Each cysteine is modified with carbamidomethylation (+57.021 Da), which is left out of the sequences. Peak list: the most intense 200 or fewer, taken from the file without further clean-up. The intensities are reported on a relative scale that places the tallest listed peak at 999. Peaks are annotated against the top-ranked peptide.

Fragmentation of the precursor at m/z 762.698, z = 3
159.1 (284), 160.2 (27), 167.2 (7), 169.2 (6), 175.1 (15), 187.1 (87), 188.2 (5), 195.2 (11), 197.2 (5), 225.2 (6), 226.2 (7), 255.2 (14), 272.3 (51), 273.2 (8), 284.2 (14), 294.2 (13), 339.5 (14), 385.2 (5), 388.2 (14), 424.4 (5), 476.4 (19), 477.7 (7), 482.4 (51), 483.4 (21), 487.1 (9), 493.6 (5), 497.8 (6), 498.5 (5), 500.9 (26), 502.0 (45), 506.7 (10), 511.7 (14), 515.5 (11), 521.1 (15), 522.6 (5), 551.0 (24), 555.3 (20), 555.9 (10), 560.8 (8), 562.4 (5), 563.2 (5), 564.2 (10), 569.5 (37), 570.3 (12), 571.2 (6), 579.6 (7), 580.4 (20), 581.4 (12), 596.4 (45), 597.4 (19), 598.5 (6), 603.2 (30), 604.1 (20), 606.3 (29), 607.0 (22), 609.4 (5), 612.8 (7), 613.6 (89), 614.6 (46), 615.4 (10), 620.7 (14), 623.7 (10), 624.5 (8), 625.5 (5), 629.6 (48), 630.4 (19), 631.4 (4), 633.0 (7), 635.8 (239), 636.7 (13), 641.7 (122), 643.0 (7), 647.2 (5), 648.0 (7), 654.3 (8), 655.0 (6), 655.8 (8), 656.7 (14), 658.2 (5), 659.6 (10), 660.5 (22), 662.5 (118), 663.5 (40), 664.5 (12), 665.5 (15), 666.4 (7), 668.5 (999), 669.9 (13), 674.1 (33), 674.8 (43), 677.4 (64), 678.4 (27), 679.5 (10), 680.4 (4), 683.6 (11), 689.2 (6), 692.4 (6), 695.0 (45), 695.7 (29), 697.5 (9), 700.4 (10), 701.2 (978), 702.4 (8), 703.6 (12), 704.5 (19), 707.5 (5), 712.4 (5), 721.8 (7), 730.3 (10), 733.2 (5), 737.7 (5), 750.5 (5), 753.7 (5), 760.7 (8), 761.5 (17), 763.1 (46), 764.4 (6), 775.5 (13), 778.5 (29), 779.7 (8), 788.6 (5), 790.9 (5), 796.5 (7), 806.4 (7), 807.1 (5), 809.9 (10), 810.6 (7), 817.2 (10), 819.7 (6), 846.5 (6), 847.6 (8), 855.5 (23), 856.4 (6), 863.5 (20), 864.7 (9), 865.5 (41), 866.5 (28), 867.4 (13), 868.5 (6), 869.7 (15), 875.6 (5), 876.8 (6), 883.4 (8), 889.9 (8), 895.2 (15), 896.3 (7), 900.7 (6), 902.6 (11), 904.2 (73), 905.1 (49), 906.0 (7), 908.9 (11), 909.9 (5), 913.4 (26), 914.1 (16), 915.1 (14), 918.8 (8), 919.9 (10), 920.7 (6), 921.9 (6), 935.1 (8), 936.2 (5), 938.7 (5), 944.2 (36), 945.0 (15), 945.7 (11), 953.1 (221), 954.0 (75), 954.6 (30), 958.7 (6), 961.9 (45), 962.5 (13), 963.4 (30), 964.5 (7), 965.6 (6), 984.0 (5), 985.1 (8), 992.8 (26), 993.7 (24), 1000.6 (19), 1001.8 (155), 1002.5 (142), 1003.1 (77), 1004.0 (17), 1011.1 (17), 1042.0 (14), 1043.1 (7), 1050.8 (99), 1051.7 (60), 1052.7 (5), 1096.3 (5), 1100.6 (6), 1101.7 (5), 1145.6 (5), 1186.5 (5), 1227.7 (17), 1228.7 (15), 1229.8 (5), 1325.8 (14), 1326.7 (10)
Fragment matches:
m/z 272.3: y2 +PR
m/z 482.4: y4 +PL
m/z 596.4: y5 +N
m/z 551.0: y9 2+
m/z 904.2: y15 2+
m/z 1050.8: y18 2+ +PPV
m/z 701.2: y18 3+
m/z 187.1: b2 +SV
m/z 662.5: b12 2+
m/z 778.5: y7-H3PO4
m/z 865.5: y8-H3PO4
m/z 502.0: y9-H3PO4 2+
m/z 953.1: y17-H3PO4 2+
m/z 863.5: b9-H3PO4
m/z 613.6: b12-H3PO4 2+
m/z 159.1: a2
m/z 668.5: y17 3+ or y18-H3PO4 3+
m/z 1001.8: y18-H3PO4 2+ or y17 2+
m/z 483.4: y4 isotope
m/z 597.4: y5 isotope
m/z 779.7: y7-H3PO4 isotope
m/z 864.7: b9-H3PO4 isotope
m/z 866.5: y8-H3PO4 isotope
Call: SVPPVARSS(ph)PQHSLS(ph)NPLPR (prob. 0.60); or SVPPVARS(ph)SPQHSLS(ph)NPLPR (prob. 0.20); or SVPPVARSS(ph)PQHS(ph)LSNPLPR (prob. 0.15)
Too few site-determining ions to place the modification firmly.

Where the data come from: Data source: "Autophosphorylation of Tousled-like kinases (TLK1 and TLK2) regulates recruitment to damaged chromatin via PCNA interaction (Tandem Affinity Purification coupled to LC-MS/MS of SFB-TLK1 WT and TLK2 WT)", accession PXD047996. Sample origin: Homo sapiens. Experimental condition: strain: HEK293T; material: cell lysate, soluble fraction; genotype: overexpression of SFB-tagged TLK2 wild type; treatment: bait SFB-TLK2; time: 24 hours after transfection; medium: DMEM with 10% fetal bovine serum; extract: tandem affinity purification (streptavidin, S-protein). Spectra from Orbitrap Fusion. Expect fragment mass errors of up to 0.5 m/z.